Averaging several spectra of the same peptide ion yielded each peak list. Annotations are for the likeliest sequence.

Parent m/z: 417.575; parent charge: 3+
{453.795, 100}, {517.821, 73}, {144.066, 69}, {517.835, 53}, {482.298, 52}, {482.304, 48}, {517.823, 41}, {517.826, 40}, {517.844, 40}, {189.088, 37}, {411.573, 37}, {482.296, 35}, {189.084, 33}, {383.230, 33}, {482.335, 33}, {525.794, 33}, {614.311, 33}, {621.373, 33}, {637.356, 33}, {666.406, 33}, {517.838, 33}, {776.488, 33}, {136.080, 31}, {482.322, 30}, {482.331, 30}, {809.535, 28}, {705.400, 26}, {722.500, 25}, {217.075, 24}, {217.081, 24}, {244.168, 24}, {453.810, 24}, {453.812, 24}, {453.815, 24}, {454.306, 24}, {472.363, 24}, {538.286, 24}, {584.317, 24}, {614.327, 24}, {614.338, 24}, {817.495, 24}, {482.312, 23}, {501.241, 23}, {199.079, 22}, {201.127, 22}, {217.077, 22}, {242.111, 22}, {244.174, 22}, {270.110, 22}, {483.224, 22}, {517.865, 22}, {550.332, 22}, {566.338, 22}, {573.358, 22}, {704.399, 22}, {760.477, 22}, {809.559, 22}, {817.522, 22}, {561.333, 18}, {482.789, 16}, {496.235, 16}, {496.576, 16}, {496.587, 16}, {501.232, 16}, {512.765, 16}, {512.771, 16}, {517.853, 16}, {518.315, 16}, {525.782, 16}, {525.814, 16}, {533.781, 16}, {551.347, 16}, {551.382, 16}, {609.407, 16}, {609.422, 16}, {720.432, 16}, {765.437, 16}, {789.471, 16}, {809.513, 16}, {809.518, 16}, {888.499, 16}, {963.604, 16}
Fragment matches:
- 472.363: y4
- 609.407: y5
- 722.500: y6
- 809.518: y7
- 453.795: y8(2+)
- 963.604: y9
- 482.304: y9(2+)
- 517.821: y10(2+)
- 217.081: b2
- 270.110: b3-H2O
- 189.088: a2
- 411.573: precursor-H2O(3+)
- 242.111: int(GPS)
Sequence: DTAGPSLHVLIK (confident, 99%)
PTMs: none; Elemental formula: C56H95N15O17; Theoretical neutral mass: 1249.7030 Da; Intensity explained: 21%

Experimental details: The sample originates from Zea mays. Frag. method: CID.